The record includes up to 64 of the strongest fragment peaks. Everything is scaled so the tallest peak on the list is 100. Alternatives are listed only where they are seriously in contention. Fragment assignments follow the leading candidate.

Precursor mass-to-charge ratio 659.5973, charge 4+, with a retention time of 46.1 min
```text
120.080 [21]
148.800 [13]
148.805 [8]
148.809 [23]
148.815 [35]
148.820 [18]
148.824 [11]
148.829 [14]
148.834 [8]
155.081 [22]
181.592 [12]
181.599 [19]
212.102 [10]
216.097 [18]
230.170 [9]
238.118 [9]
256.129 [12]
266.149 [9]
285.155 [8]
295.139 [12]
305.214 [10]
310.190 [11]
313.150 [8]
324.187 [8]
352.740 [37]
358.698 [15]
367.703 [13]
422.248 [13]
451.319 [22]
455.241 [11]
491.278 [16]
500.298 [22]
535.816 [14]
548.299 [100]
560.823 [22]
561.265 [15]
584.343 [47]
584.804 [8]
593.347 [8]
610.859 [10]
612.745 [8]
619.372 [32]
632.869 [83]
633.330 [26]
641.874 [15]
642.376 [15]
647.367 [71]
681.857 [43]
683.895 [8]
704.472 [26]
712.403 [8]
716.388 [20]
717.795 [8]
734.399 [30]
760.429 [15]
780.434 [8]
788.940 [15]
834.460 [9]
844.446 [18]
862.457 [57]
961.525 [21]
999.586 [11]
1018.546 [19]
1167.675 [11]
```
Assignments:
  451.319 y1
  704.472 y3
  352.740 y3++
  584.804 y7++
  633.330 y8++
  681.857 y9++
  491.278 b2
  548.299 b3
  647.367 b4
  734.399 b5
  862.457 b6
  961.525 b7
  1018.546 b8
  999.586 y6-H3PO4
  500.298 y6-H3PO4++
  535.816 y7-H3PO4++
  1167.675 y8-H3PO4
  584.343 y8-H3PO4++
  632.869 y9-H3PO4++
  760.429 y12-H3PO4++
  788.940 y13-H3PO4++
  716.388 b5-H2O
  844.446 b6-H2O
  619.372 a4
  834.460 a6
  155.081 int GP
  212.102 int GPG
  216.097 int SQ
  238.118 int PGT-H2O
  256.129 int PGT
  266.149 int PPA
  285.155 int QVG
  313.150 int GPGT
  305.214 cleaved tag
Plausible peptides:
  (+304.21)-GEGVSQVGPGTPPAPES(+79.97)PRK(+304.21)	almost certain, 99%
PTMs: a TMTpro tag on the N-terminus, phosphorylation on S17 and a TMTpro tag on K20 | Monoisotopic mass: 2634.3664 Da | Intensity explained: 69% | Backbone bonds with an ion: 12 of 19 | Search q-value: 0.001 | Species: Mus musculus | Measured neutral mass: 2634.360 Da

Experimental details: Material from Mus musculus was analysed. The digest was prepared with trypsin. Precursors were fragmented using HCD.